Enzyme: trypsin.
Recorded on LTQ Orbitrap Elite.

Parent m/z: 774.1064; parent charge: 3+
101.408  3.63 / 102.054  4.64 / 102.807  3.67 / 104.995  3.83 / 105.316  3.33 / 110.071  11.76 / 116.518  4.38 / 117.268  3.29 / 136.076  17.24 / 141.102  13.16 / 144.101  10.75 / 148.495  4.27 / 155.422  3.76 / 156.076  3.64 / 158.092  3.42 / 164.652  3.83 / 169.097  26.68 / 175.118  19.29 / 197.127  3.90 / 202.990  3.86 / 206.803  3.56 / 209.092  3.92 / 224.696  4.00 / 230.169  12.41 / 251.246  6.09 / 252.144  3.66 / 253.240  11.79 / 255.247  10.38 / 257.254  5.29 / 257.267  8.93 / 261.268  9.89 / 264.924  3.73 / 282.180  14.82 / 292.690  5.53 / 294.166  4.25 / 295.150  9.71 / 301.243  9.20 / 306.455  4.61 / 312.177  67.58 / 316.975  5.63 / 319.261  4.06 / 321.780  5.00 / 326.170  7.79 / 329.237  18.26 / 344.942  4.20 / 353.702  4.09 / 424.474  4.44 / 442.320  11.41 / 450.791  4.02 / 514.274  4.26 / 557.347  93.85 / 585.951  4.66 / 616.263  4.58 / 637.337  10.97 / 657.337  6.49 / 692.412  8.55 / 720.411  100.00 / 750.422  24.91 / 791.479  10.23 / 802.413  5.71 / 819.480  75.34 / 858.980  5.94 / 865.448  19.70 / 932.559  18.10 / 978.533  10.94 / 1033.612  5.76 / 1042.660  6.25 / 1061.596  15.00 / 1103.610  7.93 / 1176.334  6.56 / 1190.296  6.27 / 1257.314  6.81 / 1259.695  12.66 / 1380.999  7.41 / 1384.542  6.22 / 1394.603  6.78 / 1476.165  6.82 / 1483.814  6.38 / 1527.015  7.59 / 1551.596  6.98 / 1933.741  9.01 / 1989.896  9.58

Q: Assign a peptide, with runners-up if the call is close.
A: (tmt)-VLDYVIEPALIDLPLDHR (confidence 99%)

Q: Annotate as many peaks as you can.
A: 102.05 -> E immonium, 110.07 -> H immonium, 136.08 -> Y immonium, 141.10 -> int PA-CO, 158.09 -> y1-NH3, 169.10 -> int PA, 175.12 -> y1, 230.17 -> tag ion, 282.18 -> int PAL, 294.17 -> y2-H2O, 295.15 -> y2-NH3, 301.24 -> a1, 312.18 -> y2, 326.17 -> int DLP, 329.24 -> b1, 442.32 -> b2, 557.35 -> b3, 637.34 -> y5, 692.41 -> a4, 720.41 -> b4, 750.42 -> y6, 791.48 -> a5, 819.48 -> b5, 865.45 -> y7, 932.56 -> b6, 978.53 -> y8, 1033.61 -> a7, 1061.60 -> b7, 1259.70 -> y11, 1483.81 -> y13-H2O